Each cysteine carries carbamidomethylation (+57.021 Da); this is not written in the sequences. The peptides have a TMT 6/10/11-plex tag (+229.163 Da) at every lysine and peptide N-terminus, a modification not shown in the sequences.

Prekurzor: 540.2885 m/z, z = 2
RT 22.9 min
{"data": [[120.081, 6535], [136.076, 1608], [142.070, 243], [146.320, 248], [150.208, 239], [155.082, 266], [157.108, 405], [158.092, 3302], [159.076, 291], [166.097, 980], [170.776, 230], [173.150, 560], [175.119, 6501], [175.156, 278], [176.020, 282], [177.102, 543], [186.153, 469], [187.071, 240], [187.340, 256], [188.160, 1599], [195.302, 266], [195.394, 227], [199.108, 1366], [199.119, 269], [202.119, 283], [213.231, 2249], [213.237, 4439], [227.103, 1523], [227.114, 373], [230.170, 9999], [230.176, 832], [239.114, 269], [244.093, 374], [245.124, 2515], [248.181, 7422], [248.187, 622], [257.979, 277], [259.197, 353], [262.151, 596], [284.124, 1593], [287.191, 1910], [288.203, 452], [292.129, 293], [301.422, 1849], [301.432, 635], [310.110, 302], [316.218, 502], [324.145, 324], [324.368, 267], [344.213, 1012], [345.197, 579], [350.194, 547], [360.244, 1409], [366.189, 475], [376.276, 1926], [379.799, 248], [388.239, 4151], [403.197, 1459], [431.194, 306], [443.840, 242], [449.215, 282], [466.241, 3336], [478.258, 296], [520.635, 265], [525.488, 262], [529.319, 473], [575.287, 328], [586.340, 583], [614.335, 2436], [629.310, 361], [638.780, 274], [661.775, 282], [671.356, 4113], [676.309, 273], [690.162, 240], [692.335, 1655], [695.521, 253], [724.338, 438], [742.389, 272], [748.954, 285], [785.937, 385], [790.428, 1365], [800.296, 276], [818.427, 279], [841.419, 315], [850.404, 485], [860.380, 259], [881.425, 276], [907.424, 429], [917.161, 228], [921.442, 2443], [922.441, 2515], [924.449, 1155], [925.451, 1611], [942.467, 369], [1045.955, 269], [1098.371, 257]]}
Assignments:
Imm-F: 120.081
y1-H2O: 157.108
y1-NH3: 158.092
y1: 175.119
intact tag: 230.170
y2-NH3: 245.124
a1: 259.197
y2: 262.151
int(PEG): 284.124
b1: 287.191
int(GFS): 292.129
a2: 360.244
b2: 388.239
int(PEGF): 431.194
y4-NH3: 449.215
y4: 466.241
a4: 586.340
b4: 614.335
b5: 671.356
y6: 692.335
a6: 790.428
b6: 818.427
Best candidate: GTPEGFSR 0.98
Modifications: only the fixed ones
Elemental formula: C44[13C]4H75N12[15N]O15
Calculated monoisotopic mass: 1078.5610 Da
Explained intensity: 49%
Protein: Tuberin (Tsc2, Q61037)
Organism: Mus musculus
Precursor neutral mass: 1078.562 Da

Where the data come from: The biological material was derived from Mus musculus. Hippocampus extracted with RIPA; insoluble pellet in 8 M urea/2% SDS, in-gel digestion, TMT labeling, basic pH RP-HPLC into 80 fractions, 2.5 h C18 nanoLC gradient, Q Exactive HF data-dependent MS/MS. The sample: run type: fraction series; material: hippocampus; time: 12 months of age; extract: RIPA-insoluble fraction (8 M urea, 2% SDS); tmt mix: wild type and N40K transgenic; fraction: 29. The proteins were cleaved with trypsin. The peptide ions were fragmented by HCD; the mass spectrometer was Q Exactive HF.